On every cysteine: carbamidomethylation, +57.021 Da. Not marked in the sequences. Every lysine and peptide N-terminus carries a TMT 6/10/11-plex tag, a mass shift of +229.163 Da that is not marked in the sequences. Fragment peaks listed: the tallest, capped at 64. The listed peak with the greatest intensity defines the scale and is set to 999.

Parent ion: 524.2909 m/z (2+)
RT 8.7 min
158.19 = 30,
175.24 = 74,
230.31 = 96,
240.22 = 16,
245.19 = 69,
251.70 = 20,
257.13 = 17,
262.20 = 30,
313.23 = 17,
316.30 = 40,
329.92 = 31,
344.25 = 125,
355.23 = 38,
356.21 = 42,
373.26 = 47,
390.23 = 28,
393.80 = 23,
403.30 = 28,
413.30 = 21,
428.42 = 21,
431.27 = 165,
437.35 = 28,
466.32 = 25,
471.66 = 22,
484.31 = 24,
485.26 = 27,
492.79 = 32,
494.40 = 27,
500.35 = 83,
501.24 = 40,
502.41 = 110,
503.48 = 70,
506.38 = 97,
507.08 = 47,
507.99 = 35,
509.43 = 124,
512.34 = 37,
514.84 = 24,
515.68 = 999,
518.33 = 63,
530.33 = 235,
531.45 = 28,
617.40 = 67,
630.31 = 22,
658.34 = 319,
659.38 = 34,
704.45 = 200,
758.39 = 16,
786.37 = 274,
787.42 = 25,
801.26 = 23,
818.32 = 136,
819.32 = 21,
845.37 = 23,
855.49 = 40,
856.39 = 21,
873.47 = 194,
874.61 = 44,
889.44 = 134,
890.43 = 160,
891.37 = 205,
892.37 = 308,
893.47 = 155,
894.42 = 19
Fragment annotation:
| m/z | ion |
|---|---|
| 175.24 | y1 +R |
| 262.20 | y2 +S |
| 390.23 | y3 +Q |
| 518.33 | y4 +Q |
| 617.40 | y5 +V |
| 704.45 | y6 +S |
| 344.25 | b1 +N |
| 431.27 | b2 +S |
| 530.33 | b3 +V |
| 658.34 | b4 +Q |
| 786.37 | b5 +Q |
| 873.47 | b6 +S |
| 158.19 | y1-NH3 |
| 245.19 | y2-NH3 |
| 373.26 | y3-NH3 |
| 500.35 | y4-H2O |
| 413.30 | b2-H2O |
| 512.34 | b3-H2O |
| 855.49 | b6-H2O |
| 316.30 | a1 |
| 403.30 | a2 |
| 502.41 | a3 |
| 515.68 | prec-H2O^2+ |
| 531.45 | b3 isotope |
| 659.38 | b4 isotope |
| 787.42 | b5 isotope |
| 874.61 | b6 isotope |
Rank 1: NSVQQSR
Posterior probability: 99%
Modified residues: only the fixed ones; Molecular formula: C39[13C]4H75N14[15N]O15; Error: +0.1 ppm; Matched intensity: 61%; Bond coverage: 6 of 6; Source protein: Oxysterol-binding protein-related protein 1 (Osbpl1a, Q91XL9); Protein positions: 316-322; Protein's organism: Mus musculus; Neutral mass: 1046.567 Da; Stretches of unproven order: none

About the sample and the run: The sample comes from Mus musculus. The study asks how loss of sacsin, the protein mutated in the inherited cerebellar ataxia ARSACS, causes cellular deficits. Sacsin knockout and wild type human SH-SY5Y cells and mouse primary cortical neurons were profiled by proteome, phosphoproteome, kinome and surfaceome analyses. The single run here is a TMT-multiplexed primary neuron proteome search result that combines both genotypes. Proteins were proteolysed with trypsin. Acquired with CID fragmentation. Fragment masses are of low resolution, good to about 0.5 m/z.